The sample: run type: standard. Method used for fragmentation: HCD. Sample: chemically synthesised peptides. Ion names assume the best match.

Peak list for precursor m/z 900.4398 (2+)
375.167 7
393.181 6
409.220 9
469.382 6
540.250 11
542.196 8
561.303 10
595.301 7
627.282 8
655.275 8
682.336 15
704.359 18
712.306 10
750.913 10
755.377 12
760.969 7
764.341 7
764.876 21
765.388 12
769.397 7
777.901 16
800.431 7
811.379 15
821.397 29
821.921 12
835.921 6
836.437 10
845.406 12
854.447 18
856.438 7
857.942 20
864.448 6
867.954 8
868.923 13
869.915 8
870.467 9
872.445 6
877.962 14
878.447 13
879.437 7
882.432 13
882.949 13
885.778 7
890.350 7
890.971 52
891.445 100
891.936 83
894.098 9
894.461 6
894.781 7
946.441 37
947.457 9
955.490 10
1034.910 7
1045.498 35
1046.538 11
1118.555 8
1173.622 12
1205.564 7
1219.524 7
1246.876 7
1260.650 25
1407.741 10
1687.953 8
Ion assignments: 409.220: y3 | 595.301: y4 | 682.336: y5 | 845.406: y6 | 946.441: y7 | 1045.498: y8 | 1173.622: y9 | 1260.650: y10 | 1407.741: y11 | 704.359: y11++ | 777.901: y12++ | 821.397: y13++ | 393.181: b4 | 540.250: b5 | 627.282: b6 | 755.377: b7 | 854.447: b8 | 955.490: b9 | 1118.555: b10 | 1205.564: b11 | 769.397: y12-NH3++ | 375.167: b4-H2O | 836.437: b8-H2O | 891.445: precursor-H2O++ | 891.936: precursor-NH3++
Sequence: SASFFSKVTYSWFSR
Probability correct: 0.99
PTMs: none; Theoretical neutral mass: 1798.8679 Da; Intensity explained: 56%; Cleavages seen: 11 of 14; Precursor neutral mass: 1798.865 Da; Stretches of unproven order: S1-A2, F13-R15